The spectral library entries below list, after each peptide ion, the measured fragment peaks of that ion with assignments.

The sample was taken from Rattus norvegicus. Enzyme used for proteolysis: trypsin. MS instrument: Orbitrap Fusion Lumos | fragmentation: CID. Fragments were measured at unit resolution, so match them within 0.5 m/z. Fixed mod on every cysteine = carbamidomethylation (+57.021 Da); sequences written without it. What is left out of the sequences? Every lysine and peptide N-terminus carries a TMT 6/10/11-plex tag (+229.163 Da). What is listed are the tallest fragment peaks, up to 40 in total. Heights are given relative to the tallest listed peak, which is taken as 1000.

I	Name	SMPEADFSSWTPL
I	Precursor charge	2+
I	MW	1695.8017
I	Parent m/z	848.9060
m/z                   relative abundance    annotation
330.20                103                   y3
448.29                35                    b2
674.30                33                    b4
675.27                165
676.31                96
679.89                39
684.39                44
690.35                34                    y6
707.88                59
725.87                48
734.80                686
735.67                38
749.45                33
757.60                35
758.33                150
762.91                40
764.37                87
766.47                36
774.26                52
783.16                57
792.88                80
798.52                34
820.95                155
826.03                56
831.00                100
834.65                47
837.25                53
839.88                431                   precursor-H2O^2+
840.62                34
894.44                55
905.44                86
959.53                36
960.58                50
1007.53               98                    b7
1094.52               76                    b8
1181.52               55                    b9
1249.62               63                    y11
1367.69               307                   b10
1468.72               1000                  b11
1469.67               88                    b11 isotope
Assignment confidence: secure

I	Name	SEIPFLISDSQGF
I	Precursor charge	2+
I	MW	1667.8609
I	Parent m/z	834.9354
m/z                   relative abundance    annotation
400.18                38
418.17                56                    a2
438.22                34                    y4
446.27                94                    b2
515.68                95
531.32                40                    a3
559.32                615                   b3
560.25                240                   b3 isotope
622.28                55                    y6-H2O
623.20                44
640.23                550                   y6
641.24                280                   y6 isotope
659.67                30
660.41                64
715.42                64
724.44                30
752.35                83
753.03                515
754.35                72
803.43                78                    b5
804.34                70
813.66                36
817.35                134
826.32                125
866.32                57                    y8
867.37                57
889.47                39
916.51                137                   b6
917.53                152
1029.64               641                   b7
1030.68               1000
1093.51               32                    y10-NH3
1110.61               349                   y10
1111.60               581
1112.68               48
1116.73               61                    b8
1117.63               52                    b8 isotope
1224.74               41
1232.72               58
1319.69               64
Assignment confidence: secure

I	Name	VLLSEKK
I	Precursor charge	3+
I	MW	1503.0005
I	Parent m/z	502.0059
m/z                   relative abundance    annotation
188.22                19
230.24                131
301.24                28                    a1
315.31                23
329.23                69                    b1
343.17                16
367.30                98                    y2^2+
376.27                63                    y1
436.87                16
442.27                41                    b2
449.74                21
458.27                101
475.43                105                   y4^2+
492.12                20
493.02                18
496.03                66                    precursor-H2O^3+
529.22                28
531.82                77                    y5^2+
546.36                89
555.38                42                    b3
564.99                33                    b6^2+
573.89                65
588.52                295                   y6^2+
628.47                21
637.92                154
638.60                48
661.33                40
665.07                105
666.19                19
673.65                1000
674.50                449
675.53                248
771.43                26                    b5
774.46                28
844.64                15
845.49                107                   y3-NH3
846.51                42                    y3-NH3 isotope
1187.69               15
1188.76               17
1189.78               21
Assignment confidence: secure